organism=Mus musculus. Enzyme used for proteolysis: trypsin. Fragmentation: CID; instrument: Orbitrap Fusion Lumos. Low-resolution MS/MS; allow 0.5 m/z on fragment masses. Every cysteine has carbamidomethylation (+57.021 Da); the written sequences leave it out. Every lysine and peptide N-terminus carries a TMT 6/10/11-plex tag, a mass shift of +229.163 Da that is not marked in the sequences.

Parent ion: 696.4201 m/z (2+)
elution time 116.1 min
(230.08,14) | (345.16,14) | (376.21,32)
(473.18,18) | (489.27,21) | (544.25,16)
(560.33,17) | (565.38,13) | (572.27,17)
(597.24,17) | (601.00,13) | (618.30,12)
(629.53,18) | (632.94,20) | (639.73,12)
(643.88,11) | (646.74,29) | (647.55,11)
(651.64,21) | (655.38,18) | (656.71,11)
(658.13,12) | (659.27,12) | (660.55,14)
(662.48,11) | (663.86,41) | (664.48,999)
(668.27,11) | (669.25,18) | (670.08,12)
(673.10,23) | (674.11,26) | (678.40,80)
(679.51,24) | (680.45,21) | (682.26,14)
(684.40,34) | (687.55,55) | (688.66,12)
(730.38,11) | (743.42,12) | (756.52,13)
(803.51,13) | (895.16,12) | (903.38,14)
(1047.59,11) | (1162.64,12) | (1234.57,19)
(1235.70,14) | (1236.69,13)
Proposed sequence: DQVM[+15.9949]LALK (fairly confident)
Error: -0.2 ppm | Backbone bonds with an ion: 2 of 7 | Species: Mus musculus | Measured neutral mass: 1390.826 Da
What each peak is: 376.21 (y1) | 489.27 (y2) | 687.55 (p-H2O(2+))